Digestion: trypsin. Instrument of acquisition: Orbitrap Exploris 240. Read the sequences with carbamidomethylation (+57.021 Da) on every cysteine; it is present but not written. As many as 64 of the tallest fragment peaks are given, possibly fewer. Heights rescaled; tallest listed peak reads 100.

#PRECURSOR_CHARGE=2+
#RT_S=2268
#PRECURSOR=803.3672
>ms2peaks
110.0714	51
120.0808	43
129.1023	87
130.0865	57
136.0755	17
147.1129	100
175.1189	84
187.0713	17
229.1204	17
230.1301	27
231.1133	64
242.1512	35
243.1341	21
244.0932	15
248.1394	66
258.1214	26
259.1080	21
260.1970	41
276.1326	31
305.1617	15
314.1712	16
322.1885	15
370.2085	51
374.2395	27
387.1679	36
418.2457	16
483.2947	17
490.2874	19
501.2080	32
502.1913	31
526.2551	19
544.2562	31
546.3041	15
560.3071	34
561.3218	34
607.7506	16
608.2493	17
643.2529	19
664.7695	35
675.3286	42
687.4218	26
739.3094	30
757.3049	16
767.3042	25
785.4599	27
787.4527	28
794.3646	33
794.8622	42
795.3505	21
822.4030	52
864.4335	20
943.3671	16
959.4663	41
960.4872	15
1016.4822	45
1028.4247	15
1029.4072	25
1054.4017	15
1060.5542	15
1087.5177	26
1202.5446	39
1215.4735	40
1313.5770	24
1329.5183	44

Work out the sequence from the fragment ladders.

Precursor m/z 803.3672 at 2+ works out to 1604.720 Da neutral mass.

y series, read from the C-terminus, starting from water plus a proton (19.018):
y1 147.1129: +128.0951 = K
y2 260.1970: +113.0841 = L/I
y3 374.2395: +114.0425 = N
y ion 560.3071: +186.0676 = a gap that could be W, or A + D, or E + G
y ion 675.3286: +115.0215 = D
y ion 822.4030: +147.0744 = F
y ion 959.4663: +137.0633 = H
y ion 1016.4822: +57.0159 = G
y ion 1087.5177: +71.0355 = A
y ion 1202.5446: +115.0269 = D
From the last y ion to the whole peptide (MH+): 403.18 = an unassigned stretch

These steps get as far as <403.18>DAGHFD<186.0676>NLK, leaving the gaps open. Each L may be isoleucine.

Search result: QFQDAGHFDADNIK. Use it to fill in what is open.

QFQ accounts for the 403.18 gap (calc. 403.186).
AD accounts for the 186.0676 gap (calc. 186.064).
Its calculated mass is 1604.722 Da, and the precursor gives 1604.720.

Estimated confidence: confident, 99%
Fragment ions:
imm. H	110.0714
imm. F	120.0808
y1-H2O	129.1023
y1-NH3	130.0865
y1	147.1129
int(DA)	187.0713
int(QD)	244.0932
a2	248.1394
b2-H2O	258.1214
b2-NH3	259.1080
y2	260.1970
b2	276.1326
y3	374.2395
b3-NH3	387.1679
b4-H2O	501.2080
b4-NH3	502.1913
y10(2+)	544.2562
y5	560.3071
b11-H2O(2+)	607.7506
b11-NH3(2+)	608.2493
b12-H2O(2+)	664.7695
y6	675.3286
b7-NH3	767.3042
precursor-H2O(2+)	794.3646
precursor-NH3(2+)	794.8622
y7	822.4030
y8	959.4663
y9	1016.4822
b9-H2O	1028.4247
b9-NH3	1029.4072
y10	1087.5177
y11	1202.5446
b11-NH3	1215.4735
y12-NH3	1313.5770
b12-NH3	1329.5183